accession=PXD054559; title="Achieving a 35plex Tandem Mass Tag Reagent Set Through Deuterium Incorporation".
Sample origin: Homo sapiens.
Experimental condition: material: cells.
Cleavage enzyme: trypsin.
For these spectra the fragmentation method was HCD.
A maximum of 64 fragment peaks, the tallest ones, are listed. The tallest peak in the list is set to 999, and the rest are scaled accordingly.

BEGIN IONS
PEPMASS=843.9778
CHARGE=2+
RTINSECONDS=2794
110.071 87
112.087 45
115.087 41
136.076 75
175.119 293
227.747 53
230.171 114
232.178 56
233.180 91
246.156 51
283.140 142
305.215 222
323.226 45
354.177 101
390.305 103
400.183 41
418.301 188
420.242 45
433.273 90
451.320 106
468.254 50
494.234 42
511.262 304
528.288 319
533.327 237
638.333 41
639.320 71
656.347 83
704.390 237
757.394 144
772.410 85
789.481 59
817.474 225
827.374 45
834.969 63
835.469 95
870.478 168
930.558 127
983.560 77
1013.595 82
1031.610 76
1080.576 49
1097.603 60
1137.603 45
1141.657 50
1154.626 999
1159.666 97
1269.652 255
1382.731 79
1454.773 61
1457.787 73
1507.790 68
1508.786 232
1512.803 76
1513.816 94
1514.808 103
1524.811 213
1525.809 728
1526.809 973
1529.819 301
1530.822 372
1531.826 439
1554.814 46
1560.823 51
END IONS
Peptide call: (+304.21)-LDGNLLTQPGQAR
Estimated confidence: near certain, 99%
Intensity explained: 51%
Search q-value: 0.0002
Source protein: Tubulin-specific chaperone D (TBCD, Q9BTW9)
Residues: 170-182
Neutral mass: 1685.941 Da
Order taken from the database: P9-Q11
Assigned peaks: imm. R-NH3 = 112.087 | y1 = 175.119 | y2 = 246.156 | internal QPG = 283.140 | cleaved tag = 305.215 | internal PGQA = 354.177 | a1 = 390.305 | internal DGNL = 400.183 | b1 = 418.301 | y5-NH3 = 511.262 | y5 = 528.288 | b2 = 533.327 | y6-NH3 = 639.320 | y6 = 656.347 | b4 = 704.390 | y7 = 757.394 | a5 = 789.481 | b5 = 817.474 | precursor-H2O²⁺ = 834.969 | precursor-NH3²⁺ = 835.469 | y8 = 870.478 | b6 = 930.558 | y9 = 983.560 | b7-H2O = 1013.595 | b7 = 1031.610 | y10-NH3 = 1080.576 | y10 = 1097.603 | y11-NH3 = 1137.603 | b8-H2O = 1141.657 | y11 = 1154.626 | b8 = 1159.666 | y12 = 1269.652